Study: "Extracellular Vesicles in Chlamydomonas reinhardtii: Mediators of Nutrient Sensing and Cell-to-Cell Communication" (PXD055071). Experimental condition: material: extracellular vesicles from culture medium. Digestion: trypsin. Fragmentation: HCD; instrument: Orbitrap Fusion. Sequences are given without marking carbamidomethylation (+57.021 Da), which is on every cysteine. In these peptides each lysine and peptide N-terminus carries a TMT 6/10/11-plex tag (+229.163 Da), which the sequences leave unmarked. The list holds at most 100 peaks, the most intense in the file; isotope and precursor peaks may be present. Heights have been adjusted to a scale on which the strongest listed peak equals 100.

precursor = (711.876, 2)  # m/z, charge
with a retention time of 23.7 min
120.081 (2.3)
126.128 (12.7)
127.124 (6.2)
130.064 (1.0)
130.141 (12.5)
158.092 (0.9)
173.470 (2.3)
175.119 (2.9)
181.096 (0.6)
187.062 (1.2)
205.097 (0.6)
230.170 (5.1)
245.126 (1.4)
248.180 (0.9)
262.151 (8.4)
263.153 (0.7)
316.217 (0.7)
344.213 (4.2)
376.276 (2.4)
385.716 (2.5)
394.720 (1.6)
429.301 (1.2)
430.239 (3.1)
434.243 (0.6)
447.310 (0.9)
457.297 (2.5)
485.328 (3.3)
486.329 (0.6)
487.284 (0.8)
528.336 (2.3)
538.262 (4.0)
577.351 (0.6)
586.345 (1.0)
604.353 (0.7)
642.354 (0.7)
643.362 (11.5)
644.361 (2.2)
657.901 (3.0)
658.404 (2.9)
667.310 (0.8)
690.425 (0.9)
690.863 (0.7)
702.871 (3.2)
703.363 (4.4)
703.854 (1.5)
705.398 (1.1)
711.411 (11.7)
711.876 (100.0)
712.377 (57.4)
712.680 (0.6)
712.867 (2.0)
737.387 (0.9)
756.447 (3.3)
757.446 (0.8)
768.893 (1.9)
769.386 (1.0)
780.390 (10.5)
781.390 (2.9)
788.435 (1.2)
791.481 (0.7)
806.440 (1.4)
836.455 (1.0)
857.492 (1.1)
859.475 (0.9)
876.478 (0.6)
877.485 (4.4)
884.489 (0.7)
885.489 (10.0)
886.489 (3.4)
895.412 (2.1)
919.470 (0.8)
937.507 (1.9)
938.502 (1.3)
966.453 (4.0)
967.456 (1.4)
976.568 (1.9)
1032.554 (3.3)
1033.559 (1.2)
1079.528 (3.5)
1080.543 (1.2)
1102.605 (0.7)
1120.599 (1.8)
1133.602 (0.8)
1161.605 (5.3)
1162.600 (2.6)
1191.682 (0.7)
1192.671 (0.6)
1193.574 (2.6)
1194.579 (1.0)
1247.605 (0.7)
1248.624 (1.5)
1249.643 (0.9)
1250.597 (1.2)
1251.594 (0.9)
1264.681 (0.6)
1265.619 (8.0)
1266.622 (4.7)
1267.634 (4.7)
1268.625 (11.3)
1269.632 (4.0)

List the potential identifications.
1. NLADLEFESR (99%)

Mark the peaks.
imm F (120.081) | reporter ion (126.128) | reporter ion (127.124) | reporter ion (130.141) | y1-NH3 (158.092) | y1 (175.119) | intact tag (230.170) | y2-NH3 (245.126) | y2 (262.151) | y2 M+1 (263.153) | a1 (316.217) | b1 (344.213) | a2 (429.301) | b2 (457.297) | b3 (528.336) | y4 (538.262) | b4 (643.362) | b4 M+1 (644.361) | y5 (667.310) | prec-H2O 2+ (702.871) | prec-NH3 2+ (703.363) | prec 2+ (711.876) | prec 2+ M+1 (712.377) | b5 (756.447) | b5 M+1 (757.446) | y6 (780.390) | y6 M+1 (781.390) | a6 (857.492) | b6 (885.489) | b6 M+1 (886.489) | y7 (895.412) | y8 (966.453) | y8 M+1 (967.456) | b7 (1032.554) | b7 M+1 (1033.559) | y9 (1079.528) | a8 (1133.602) | b8 (1161.605) | b8 M+1 (1162.600) | b9 (1248.624)